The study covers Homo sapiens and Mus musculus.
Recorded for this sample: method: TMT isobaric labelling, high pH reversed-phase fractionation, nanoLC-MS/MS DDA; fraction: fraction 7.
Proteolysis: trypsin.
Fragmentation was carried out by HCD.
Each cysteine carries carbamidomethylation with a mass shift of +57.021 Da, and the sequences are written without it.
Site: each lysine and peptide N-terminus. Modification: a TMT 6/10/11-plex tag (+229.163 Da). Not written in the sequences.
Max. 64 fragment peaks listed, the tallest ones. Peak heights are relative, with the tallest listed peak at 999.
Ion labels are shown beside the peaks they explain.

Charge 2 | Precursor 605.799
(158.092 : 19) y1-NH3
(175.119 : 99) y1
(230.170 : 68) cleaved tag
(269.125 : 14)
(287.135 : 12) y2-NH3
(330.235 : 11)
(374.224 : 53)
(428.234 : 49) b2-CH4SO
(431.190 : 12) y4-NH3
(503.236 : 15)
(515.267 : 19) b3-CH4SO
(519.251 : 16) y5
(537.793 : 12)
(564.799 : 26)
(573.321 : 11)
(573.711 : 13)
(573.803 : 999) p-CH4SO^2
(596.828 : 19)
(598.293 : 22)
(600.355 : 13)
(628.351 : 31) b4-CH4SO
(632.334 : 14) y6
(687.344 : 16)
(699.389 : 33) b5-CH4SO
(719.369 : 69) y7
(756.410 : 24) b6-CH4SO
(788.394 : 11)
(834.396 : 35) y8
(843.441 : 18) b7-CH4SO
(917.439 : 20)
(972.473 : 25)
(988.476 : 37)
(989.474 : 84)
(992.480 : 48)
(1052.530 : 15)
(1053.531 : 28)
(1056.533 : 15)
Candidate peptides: {"M[+15.9949]DSIAGSER": "probable"}
Modifications: oxidation on M1 | Monoisotopic mass: 1209.5862 Da | Share of listed intensity explained: 75% | Observed mass: 1209.583 Da | Order taken from the database: A5-E8